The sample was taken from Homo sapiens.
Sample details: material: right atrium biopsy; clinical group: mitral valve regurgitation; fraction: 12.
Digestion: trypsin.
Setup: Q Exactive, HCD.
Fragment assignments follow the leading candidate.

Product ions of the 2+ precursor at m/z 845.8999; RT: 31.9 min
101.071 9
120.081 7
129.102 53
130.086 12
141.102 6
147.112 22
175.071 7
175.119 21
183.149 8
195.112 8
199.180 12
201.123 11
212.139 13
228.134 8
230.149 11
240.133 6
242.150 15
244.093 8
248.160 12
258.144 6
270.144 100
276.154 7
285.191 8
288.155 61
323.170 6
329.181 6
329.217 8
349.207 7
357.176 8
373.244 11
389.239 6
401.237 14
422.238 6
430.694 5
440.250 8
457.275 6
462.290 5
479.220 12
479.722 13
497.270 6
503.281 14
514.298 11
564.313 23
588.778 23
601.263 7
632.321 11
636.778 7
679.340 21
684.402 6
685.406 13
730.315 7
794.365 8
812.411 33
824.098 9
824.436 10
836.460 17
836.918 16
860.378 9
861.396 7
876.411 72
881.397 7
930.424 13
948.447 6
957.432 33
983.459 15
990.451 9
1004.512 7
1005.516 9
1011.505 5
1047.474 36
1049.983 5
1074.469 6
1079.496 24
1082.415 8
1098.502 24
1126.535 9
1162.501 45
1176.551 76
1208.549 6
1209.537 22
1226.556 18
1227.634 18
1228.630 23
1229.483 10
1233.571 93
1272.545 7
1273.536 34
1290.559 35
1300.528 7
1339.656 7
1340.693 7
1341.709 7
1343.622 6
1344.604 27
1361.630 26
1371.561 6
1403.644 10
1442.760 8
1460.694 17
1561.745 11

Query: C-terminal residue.
Lysine [K].

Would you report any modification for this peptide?
Yes, specifically oxidation on M10.

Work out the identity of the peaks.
[(147.112, "y1"), (276.154, "y2"), (389.239, "y3"), (503.281, "y4"), (632.321, "y5"), (876.411, "y7"), (990.451, "y8"), (1047.474, "y9"), (1162.501, "y10"), (1290.559, "y11"), (1403.644, "y12"), (175.071, "b2"), (288.155, "b3"), (401.237, "b4"), (129.102, "y1-H2O"), (130.086, "y1-NH3"), (258.144, "y2-H2O"), (812.411, "y7-CH4SO"), (1098.502, "y10-CH4SO"), (1226.556, "y11-CH4SO"), (1272.545, "y11-H2O"), (1273.536, "y11-NH3"), (636.778, "y11-H2O^2+"), (270.144, "b3-H2O"), (373.244, "a4"), (357.176, "IQD internal"), (601.263, "PM(+15.99)ENL internal"), (101.071, "imm. Q")]

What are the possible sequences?
SSLIQDGNPM(+15.99)ENLEK
Chance of being right: 99%
Close rivals: none in contention

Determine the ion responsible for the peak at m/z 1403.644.
At m/z 1403.644: y12, corresponding to the last 12 residues (IQDGNPMENLEK), charge 1+.

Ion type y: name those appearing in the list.
y1, y2, y3, y4, y5, y7, y8, y9, y10, y11 and y12.

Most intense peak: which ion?
m/z 270.144: b3-H2O, the first 3 residues (SSL), charge 1+ after loss of water.

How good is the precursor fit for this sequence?
The computed m/z is 845.9013; the error is therefore -1.6 ppm.